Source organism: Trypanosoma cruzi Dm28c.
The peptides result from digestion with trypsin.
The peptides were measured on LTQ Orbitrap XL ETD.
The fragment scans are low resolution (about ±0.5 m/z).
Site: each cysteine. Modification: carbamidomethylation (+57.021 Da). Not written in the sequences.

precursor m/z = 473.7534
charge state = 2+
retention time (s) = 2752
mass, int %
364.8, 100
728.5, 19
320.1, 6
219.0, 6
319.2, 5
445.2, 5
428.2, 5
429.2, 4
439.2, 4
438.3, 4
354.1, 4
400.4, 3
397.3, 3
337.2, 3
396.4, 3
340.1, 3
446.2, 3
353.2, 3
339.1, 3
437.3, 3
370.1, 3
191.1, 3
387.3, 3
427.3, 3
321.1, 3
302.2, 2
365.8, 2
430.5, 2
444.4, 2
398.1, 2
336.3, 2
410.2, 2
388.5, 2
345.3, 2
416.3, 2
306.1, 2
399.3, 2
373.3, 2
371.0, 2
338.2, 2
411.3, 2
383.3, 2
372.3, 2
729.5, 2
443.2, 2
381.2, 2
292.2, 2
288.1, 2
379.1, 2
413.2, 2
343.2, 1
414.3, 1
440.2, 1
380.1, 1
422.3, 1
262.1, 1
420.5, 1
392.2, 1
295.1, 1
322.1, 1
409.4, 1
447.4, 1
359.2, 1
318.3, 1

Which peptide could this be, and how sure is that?
FAPEDVLR - 95%

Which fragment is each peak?
y(6)²⁺ (364.8) | y(6) (728.5) | b(2) (219.0) | b(4) (445.2) | a(2) (191.1) | y(3) (387.3) | b(4)-H2O (427.3) | y(6) iso1 (729.5)

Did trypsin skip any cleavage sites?
Zero missed sites.

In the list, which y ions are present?
y3 and y6.